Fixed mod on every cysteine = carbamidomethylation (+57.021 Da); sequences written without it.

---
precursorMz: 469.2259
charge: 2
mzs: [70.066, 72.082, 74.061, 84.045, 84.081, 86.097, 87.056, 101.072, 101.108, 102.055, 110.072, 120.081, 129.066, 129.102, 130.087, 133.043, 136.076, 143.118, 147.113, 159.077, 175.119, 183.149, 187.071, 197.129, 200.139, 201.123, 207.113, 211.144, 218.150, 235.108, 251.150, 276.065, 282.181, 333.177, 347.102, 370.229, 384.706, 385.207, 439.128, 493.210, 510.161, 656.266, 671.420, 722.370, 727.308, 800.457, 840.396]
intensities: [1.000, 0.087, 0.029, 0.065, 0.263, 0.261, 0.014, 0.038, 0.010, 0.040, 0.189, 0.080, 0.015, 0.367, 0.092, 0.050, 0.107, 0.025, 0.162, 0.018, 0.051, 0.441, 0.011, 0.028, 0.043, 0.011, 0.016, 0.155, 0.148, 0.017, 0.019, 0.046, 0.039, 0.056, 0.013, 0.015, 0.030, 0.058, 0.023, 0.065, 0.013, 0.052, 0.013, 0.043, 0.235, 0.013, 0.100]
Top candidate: PLAYCDAK
Estimated confidence: 99%
Monoisotopic mass: 936.4375 Da; Error: -0.3 ppm; Share of listed intensity explained: 81%; Bond coverage: 7 of 7; Measured neutral mass: 936.437 Da
Fragment assignments: 70.066: imm P, 84.081: imm K-NH3, 86.097: imm L/I, 101.108: imm K, 129.102: y1-H2O, 130.087: y1-NH3, 133.043: imm C(cam), 136.076: imm Y, 147.113: y1, 159.077: DA-CO internal, 183.149: a2, 187.071: DA internal, 200.139: y2-H2O, 201.123: y2-NH3, 207.113: AY-CO internal, 211.144: b2, 218.150: y2, 235.108: AY internal, 276.065: CD internal, 282.181: b3, 333.177: y3, 347.102: CDA internal, 439.128: YCD internal, 493.210: y4, 656.266: y5, 727.308: y6, 840.396: y7

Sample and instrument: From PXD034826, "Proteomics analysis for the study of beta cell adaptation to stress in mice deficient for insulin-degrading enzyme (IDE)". The analysed material came from Mus musculus. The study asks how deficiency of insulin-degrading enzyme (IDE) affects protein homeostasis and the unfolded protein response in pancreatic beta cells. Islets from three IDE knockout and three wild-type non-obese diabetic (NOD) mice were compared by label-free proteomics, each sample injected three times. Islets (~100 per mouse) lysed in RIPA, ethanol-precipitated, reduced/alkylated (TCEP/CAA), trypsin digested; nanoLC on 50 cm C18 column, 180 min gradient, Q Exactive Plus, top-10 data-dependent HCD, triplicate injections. Recorded for this sample: strain: NOD; material: pancreatic islets. Proteins were cut into peptides with trypsin. These are deconvoluted peaks, so an ion of higher charge, the precursor included, can appear at its 1+ m/z.